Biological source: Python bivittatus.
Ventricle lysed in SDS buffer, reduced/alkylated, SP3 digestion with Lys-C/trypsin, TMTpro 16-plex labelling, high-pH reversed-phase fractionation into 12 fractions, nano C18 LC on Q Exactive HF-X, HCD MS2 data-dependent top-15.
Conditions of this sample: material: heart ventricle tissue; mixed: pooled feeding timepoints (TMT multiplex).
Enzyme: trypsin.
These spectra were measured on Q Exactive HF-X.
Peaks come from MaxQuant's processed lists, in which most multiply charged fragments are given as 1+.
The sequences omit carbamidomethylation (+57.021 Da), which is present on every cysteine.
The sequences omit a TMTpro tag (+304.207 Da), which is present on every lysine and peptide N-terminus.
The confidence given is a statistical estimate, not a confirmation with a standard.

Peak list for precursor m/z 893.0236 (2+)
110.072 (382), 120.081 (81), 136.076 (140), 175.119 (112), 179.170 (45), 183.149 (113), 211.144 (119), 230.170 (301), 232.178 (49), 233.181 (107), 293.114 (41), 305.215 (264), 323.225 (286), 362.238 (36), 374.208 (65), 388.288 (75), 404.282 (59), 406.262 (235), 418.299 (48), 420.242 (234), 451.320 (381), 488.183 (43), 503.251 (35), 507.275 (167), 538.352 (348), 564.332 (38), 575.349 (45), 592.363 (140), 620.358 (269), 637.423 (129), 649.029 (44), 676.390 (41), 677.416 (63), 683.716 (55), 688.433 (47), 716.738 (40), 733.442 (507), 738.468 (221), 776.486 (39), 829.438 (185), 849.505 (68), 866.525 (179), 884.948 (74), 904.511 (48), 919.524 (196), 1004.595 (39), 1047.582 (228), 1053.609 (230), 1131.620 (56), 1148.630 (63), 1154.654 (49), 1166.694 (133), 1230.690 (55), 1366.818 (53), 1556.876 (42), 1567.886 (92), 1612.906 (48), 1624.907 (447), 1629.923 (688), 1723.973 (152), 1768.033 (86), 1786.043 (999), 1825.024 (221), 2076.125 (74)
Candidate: N(+0.98)SILWQTVSK
Reliability: 0.99
Modifications: deamidation on N1
Elemental formula: C69[13C]14H135N15[15N]4O23
Calculated monoisotopic mass: 1784.0329 Da
Share of listed intensity explained: 34%
Backbone bonds with an ion: 9 of 9
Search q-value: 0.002
Protein: Titin (TTN, A0A9F5I8Y1)
Organism: Python bivittatus
Precursor neutral mass: 1784.033 Da
Ions assigned: whole tag (305.215); b1 (420.242); y1 (451.320); b2 (507.275); y2 (538.352); a3 (592.363); b3 (620.358); y3 (637.423); b4 (733.442); y4 (738.468); y5-NH3 (849.505); y5 (866.525); b5 (919.524); b6 (1047.582); b7 (1148.630)